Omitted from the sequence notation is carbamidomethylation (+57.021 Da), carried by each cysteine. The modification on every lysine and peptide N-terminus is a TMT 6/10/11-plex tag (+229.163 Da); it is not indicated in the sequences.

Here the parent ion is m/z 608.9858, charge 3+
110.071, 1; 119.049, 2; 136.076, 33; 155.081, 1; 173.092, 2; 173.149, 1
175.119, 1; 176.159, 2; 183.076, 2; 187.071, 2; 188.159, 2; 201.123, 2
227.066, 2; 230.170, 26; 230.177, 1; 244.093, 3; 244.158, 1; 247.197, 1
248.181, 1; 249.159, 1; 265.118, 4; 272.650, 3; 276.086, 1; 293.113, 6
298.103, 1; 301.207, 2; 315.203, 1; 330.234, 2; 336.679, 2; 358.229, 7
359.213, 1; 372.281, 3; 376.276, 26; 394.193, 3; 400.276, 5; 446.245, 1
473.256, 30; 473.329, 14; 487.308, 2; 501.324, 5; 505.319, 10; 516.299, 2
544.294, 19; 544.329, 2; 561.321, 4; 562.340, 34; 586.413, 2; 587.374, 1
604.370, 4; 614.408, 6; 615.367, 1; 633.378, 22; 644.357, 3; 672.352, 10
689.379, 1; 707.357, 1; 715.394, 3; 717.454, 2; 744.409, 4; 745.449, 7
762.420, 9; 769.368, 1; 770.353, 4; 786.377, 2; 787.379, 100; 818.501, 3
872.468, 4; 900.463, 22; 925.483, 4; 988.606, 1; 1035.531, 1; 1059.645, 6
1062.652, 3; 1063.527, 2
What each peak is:
376.276 → y1
505.319 → y2
562.340 → y3
633.378 → y4
762.420 → y5
925.483 → y6
358.229 → b1
473.256 → b2
544.294 → b3
672.352 → b4
787.379 → b5
900.463 → b6
1063.527 → b7
487.308 → y2-H2O
244.158 → y2-H2O++
544.329 → y3-H2O
615.367 → y4-H2O
744.409 → y5-H2O
769.368 → b5-H2O
770.353 → b5-NH3
330.234 → a1
516.299 → a3
644.357 → a4
872.468 → a6
1035.531 → a7
187.071 → DA internal
244.093 → QD internal
265.118 → YE-CO internal
293.113 → YE internal
136.076 → immonium Y
230.170 → intact tag
Top hit: QDAQDLYEAGEK (0.99)
PTMs: only the fixed ones; Theoretical neutral mass: 1823.9307 Da; Mass error: +2.7 ppm; Intensity explained: 78%; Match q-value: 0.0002

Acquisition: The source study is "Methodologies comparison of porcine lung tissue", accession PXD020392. The sample analysed here came from Sus scrofa domesticus. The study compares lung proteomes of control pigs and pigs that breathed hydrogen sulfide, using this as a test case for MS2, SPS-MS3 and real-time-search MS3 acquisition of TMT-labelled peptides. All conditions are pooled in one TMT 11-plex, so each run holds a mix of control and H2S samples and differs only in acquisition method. Sample conditions: material: lung tissue; tmt mix: control and hydrogen sulfide inhalation lung samples; fraction: fraction 4. Enzyme used for proteolysis: trypsin. The instrument was Orbitrap Fusion Lumos, and the fragmentation method was HCD.